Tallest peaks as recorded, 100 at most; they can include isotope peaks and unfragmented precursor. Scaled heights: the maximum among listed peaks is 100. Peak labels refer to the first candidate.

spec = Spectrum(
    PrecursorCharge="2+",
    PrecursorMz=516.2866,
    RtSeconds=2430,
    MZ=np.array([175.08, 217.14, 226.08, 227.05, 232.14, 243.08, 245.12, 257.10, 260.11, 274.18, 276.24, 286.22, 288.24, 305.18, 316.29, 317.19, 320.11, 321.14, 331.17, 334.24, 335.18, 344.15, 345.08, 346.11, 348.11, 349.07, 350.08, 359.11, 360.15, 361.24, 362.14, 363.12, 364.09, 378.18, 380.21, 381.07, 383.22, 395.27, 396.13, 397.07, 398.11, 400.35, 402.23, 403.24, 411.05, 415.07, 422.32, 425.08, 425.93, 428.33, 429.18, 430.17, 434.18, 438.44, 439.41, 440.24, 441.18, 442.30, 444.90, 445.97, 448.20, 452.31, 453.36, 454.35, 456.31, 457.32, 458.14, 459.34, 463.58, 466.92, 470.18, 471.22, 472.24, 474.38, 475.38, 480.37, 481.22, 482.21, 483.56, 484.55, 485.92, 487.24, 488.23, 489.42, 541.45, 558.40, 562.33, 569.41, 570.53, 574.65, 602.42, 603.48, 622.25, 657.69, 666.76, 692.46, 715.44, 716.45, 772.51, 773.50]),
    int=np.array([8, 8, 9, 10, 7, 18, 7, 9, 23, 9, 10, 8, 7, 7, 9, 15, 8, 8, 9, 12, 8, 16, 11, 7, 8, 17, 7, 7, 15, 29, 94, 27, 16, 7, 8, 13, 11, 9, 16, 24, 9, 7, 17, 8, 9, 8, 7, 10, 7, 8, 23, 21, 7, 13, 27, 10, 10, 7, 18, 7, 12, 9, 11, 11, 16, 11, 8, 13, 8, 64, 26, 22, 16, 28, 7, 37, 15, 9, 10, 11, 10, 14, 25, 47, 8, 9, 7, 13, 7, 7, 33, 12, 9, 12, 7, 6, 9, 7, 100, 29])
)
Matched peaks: 175.08 = y1, 274.18 = y2, 361.24 = y3, 474.38 = y4, 602.42 = y5, 715.44 = y6, 772.51 = y7, 466.92 = y8 2+, 260.11 = b2, 317.19 = b3, 456.31 = y4-H2O, 232.14 = a2, 475.38 = y4 13C, 603.48 = y5 13C, 773.50 = y7 13C
Sequences that fit:
1) VC[+57.0215]GLQLSVR: 0.99
PTMs: carbamidomethylation on C2
Chemical formula: C43H78N14O13S
Monoisotopic mass: 1030.5593 Da
Precursor mass error: -0.7 ppm
Explained intensity: 26%
Backbone bonds with an ion: 8 of 8
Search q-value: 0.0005

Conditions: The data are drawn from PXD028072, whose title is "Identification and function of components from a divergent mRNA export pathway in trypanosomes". Organism of origin: Trypanosoma cruzi Dm28c. Recorded for this sample: strain: Dm28c; treatment: pull-down bait TceIF4AIII. Cleavage enzyme: trypsin. The experiment used LTQ Orbitrap XL ETD as its mass spectrometer. Fragment masses are of low resolution, good to about 0.5 m/z.